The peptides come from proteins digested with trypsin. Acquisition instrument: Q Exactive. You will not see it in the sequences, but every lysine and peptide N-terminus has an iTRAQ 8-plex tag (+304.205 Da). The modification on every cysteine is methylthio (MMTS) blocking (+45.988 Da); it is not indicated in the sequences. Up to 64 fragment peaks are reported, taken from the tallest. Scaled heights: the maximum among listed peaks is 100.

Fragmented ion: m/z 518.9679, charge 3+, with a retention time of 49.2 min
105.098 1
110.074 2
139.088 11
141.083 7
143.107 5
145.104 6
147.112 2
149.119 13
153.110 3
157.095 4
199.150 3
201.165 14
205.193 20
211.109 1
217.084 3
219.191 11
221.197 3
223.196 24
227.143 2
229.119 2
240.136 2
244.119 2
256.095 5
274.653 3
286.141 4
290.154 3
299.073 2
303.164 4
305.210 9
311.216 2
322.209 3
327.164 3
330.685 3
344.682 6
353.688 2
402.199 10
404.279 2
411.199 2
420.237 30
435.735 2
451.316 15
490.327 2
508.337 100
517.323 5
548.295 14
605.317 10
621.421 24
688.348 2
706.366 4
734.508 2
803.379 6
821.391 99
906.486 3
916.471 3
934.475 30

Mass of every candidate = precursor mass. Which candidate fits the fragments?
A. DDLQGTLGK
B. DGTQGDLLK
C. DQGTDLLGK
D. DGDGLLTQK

Choice C (DQGTDLLGK).

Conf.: confident, 99%
What each peak is:
229.119 int DL
305.210 intact tag
311.216 y3++
420.237 b1
451.316 y1
490.327 y2-H2O
508.337 y2
548.295 b2
605.317 b3
621.421 y3
688.348 b4-H2O
706.366 b4
734.508 y4
803.379 b5-H2O
821.391 b5
906.486 a6
916.471 b6-H2O
934.475 b6